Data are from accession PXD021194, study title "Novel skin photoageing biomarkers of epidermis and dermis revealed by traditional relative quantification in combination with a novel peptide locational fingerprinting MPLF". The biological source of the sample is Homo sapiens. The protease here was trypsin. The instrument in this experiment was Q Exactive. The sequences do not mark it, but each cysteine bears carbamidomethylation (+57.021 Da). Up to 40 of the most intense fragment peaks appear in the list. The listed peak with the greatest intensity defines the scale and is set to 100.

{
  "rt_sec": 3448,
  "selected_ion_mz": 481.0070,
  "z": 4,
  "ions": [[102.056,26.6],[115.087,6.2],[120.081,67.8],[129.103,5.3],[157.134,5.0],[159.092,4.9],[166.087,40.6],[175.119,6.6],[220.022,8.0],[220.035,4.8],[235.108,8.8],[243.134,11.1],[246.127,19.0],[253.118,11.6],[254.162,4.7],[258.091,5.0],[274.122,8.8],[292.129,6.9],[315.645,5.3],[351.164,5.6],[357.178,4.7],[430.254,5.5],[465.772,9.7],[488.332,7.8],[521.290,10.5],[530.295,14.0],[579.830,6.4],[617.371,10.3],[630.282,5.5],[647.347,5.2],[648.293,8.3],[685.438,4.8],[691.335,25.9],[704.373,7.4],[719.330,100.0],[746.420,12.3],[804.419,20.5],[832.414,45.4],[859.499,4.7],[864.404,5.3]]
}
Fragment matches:
| m/z | ion |
|---|---|
| 120.081 | immonium F |
| 102.056 | immonium E |
| 530.295 | y9(2+) |
| 746.420 | y6 |
| 521.290 | y9-H2O(2+) |
| 617.371 | y5 |
| 465.772 | y8(2+) |
| 488.332 | y4 |
| 175.119 | y1 |
| 579.830 | y10(2+) |
| 430.254 | y7(2+) |
| 859.499 | y7 |
| 357.178 | b3 |
Candidate peptides:
  LQDFASTVEALEEGKKR, 0.99
Modifications: none
Molecular formula: C83H137N23O29
Explained intensity: 32%
Bonds covered: 9 of 16
Protein match: Myosin-11 (MYH11, P35749)
Neutral mass: 1919.999 Da
Order not shown by the fragments: L1-D3, F4-T7, G14-K16